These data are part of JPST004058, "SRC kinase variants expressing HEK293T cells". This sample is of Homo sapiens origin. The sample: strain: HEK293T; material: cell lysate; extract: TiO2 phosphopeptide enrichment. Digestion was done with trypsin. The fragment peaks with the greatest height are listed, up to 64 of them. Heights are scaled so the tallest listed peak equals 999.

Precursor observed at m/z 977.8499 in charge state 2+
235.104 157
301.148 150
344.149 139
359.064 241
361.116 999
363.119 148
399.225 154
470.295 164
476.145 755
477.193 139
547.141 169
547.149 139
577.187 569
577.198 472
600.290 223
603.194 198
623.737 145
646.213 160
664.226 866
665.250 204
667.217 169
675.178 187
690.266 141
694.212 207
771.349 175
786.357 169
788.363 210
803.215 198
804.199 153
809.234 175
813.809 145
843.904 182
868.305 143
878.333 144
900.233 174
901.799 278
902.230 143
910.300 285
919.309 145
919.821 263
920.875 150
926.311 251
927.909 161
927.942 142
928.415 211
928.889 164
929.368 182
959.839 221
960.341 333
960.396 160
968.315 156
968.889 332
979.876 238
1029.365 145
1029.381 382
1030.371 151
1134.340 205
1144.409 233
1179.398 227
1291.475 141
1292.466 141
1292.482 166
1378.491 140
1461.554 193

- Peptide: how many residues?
  The peptide has 15 residues.

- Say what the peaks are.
  361.116: y2; 476.145: y3; 547.141: STDY[Phospho] internal; 577.187: y4; 600.290: b5; 646.213: y5-H2O; 664.226: y5; 786.357: b7; 926.311: y7; 1029.381: b8; 1144.409: b9; 1291.475: b10; 1292.482: b10 isotope; 1378.491: b11; 1461.554: b12-H2O

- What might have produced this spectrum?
  IIEEDDAY[Phospho]DFSTDY[Phospho]V (secure, 99%)

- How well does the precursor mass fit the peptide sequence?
  We calculate m/z 977.8496, so the error is +0.3 ppm.

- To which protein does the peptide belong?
  Guanine nucleotide-binding protein-like 3 (GNL3, Q9BVP2), residues 535 to 549.

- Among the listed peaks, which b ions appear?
  b5, b7, b8, b9, b10 and b11.

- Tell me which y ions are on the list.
  y2, y3, y4, y5 and y7.